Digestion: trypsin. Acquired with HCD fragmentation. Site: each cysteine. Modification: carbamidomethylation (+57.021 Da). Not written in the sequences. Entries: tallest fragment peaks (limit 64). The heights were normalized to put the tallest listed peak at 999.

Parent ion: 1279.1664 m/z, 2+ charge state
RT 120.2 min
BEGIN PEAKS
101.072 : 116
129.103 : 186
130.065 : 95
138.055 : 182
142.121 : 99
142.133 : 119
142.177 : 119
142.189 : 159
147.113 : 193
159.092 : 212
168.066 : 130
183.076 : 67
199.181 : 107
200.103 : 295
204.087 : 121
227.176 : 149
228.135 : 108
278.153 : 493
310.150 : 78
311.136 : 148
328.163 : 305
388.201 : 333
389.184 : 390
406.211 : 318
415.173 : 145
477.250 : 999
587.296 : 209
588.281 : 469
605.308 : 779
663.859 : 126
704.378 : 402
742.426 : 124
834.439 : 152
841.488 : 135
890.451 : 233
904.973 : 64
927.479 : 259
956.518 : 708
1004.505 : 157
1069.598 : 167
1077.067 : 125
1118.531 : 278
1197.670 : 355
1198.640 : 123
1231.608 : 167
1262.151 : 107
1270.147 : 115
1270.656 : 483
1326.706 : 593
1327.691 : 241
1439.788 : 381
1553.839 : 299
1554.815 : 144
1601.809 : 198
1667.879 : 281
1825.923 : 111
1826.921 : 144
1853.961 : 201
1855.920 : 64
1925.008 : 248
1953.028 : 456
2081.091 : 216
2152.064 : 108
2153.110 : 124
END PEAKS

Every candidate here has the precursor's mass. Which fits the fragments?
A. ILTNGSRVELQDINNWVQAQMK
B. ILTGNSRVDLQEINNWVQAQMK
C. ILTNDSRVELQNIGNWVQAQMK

It's B: ILTGNSRVDLQEINNWVQAQMK. Counting the matched b and y ions gives 23 for A, 27 for B and 16 for C.

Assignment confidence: confident
Peak labels:
477.250  y4
605.308  y5
956.518  b9
1326.706  b12
278.153  y2
1270.656  precursor-NH3^2
588.281  y5-NH3
1953.028  b17
704.378  y6
389.184  y3-NH3
1439.788  b13
1197.670  b11
388.201  y3-H2O
406.211  y3
328.163  internal-QAQ
1553.839  b14
200.103  internal-QA
1667.879  b15
1118.531  y9
927.479  b16^2
890.451  y7
2081.091  b18
159.092  Imm-W
1853.961  b16
1601.809  y13
147.113  y1
129.103  y1-H2O
1069.598  b10
1231.608  y10
1004.505  y8
834.439  b15^2
227.176  b2
415.173  internal-NNW
841.488  b8
663.859  b12^2
742.426  b7
101.072  Imm-Q
1270.147  precursor-H2O^2
228.135  internal-IN
199.181  a2